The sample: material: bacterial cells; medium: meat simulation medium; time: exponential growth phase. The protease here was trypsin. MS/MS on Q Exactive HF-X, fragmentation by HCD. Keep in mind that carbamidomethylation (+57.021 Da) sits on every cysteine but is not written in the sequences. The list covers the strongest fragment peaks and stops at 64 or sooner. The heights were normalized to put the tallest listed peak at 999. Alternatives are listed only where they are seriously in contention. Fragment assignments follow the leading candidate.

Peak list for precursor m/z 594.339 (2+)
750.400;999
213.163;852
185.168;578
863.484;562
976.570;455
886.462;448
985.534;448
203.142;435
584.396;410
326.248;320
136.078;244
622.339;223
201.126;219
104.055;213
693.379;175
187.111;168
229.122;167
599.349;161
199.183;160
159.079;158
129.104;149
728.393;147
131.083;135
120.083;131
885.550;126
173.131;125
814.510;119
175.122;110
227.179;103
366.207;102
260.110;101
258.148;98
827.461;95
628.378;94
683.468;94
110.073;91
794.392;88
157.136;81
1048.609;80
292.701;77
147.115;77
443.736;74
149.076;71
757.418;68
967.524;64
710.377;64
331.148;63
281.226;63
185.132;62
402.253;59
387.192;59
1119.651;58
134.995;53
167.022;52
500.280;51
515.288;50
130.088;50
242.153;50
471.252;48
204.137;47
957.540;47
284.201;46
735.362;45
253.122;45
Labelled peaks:
131.083  a2
159.079  b2
185.132  y2-H2O
203.142  y2
258.148  b3
284.201  y3-H2O
387.192  b4
443.736  b8++
515.288  b5
628.378  b6
757.418  b7
886.462  b8
957.540  a9
967.524  b9-H2O
985.534  b9
Match: SAVEKIEEVLA - 0.99
Modified residues: none
Formula: C52H90N12O19
Backbone bonds with an ion: 8 of 10
From protein: Large ribosomal subunit protein uL4 (rplD, A0A1D2KCZ3)
Residues: 197-207
Residues the ladder does not order: S1-A2, L10-A11